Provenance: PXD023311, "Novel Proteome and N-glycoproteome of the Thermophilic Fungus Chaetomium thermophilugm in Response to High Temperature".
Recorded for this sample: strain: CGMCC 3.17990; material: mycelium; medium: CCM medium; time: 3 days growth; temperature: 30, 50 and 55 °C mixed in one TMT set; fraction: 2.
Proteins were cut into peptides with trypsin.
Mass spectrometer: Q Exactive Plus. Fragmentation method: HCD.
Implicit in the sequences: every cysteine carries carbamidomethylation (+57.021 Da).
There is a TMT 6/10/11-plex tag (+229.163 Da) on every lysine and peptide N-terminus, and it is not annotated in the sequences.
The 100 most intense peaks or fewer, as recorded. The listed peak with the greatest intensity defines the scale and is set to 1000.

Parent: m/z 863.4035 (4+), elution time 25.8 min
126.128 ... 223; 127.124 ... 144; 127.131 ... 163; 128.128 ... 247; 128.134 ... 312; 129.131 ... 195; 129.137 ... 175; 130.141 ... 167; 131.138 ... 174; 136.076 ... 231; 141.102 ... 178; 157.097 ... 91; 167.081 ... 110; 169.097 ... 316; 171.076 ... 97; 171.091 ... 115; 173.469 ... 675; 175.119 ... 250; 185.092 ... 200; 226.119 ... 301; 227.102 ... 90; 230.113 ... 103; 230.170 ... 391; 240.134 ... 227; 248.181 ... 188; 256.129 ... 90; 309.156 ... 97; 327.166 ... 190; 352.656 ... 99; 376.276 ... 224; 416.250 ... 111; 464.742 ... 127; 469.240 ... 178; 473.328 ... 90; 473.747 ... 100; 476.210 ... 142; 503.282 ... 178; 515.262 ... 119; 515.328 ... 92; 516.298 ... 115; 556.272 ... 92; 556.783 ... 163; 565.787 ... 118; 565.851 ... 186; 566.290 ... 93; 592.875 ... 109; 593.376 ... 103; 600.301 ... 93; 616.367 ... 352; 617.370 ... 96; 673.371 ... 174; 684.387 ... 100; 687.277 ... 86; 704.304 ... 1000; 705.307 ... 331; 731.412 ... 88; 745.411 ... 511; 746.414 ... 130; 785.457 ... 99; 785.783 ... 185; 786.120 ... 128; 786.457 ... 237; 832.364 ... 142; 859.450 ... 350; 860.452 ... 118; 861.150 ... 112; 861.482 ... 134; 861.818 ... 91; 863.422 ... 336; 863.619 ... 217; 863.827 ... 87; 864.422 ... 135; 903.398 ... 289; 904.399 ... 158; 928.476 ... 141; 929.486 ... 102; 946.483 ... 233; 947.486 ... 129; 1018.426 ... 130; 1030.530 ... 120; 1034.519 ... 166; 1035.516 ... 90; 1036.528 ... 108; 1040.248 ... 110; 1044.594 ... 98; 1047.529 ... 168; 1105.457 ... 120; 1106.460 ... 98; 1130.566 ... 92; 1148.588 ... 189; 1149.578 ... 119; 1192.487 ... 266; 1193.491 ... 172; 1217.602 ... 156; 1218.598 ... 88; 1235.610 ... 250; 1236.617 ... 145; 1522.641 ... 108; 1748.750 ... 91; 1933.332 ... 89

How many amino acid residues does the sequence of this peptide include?
Number of residues: 30.

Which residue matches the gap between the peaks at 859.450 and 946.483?
The residue mass of serine (S) is 87.032, which matches the gap of 87.033.

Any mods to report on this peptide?
Modifications to report: none.

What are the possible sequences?
WSIENSTTSPAATQPQTTQSSDAQPMGEDR
How sure: 99%
Close rivals: -

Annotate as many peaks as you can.
126.128 [reporter]; 127.124 [reporter]; 127.131 [reporter]; 128.128 [reporter]; 128.134 [reporter]; 129.131 [reporter]; 129.137 [reporter]; 130.141 [reporter]; 131.138 [reporter]; 175.119 [y1]; 230.170 [cleaved tag]; 240.134 [int PAA]; 256.129 [int SPA]; 309.156 [int TQP-H2O]; 327.166 [int TQP]; 352.656 [y6++]; 416.250 [b1]; 469.240 [int PAATQ]; 476.210 [y4]; 503.282 [b2]; 556.272 [int PQTTQ]; 566.290 [int PAATQP]; 616.367 [b3]; 617.370 [b3 isotope]; 687.277 [y6-NH3]; 704.304 [y6]; 705.307 [y6 isotope]; 745.411 [b4]; 746.414 [b4 isotope]; 832.364 [y7]; 859.450 [b5]; 860.452 [b5 isotope]; 903.398 [y8]; 904.399 [y8 isotope]; 928.476 [b6-H2O]; 929.486 [b6-H2O isotope]; 946.483 [b6]; 947.486 [b6 isotope]; 1018.426 [y9]; 1047.529 [b7]; 1105.457 [y10]; 1106.460 [y10 isotope]; 1130.566 [b8-H2O]; 1148.588 [b8]; 1192.487 [y11]; 1193.491 [y11 isotope]; 1217.602 [b9-H2O]; 1218.598 [b9-H2O isotope]; 1235.610 [b9]; 1236.617 [b9 isotope]; 1522.641 [y14]

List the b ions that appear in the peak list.
b1, b2, b3, b4, b5, b6, b7, b8 and b9.

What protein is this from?
Putative nucleotide exchange factor (CTHT_0062080, G0SE16, Chaetomium thermophilum), residues 11 to 40.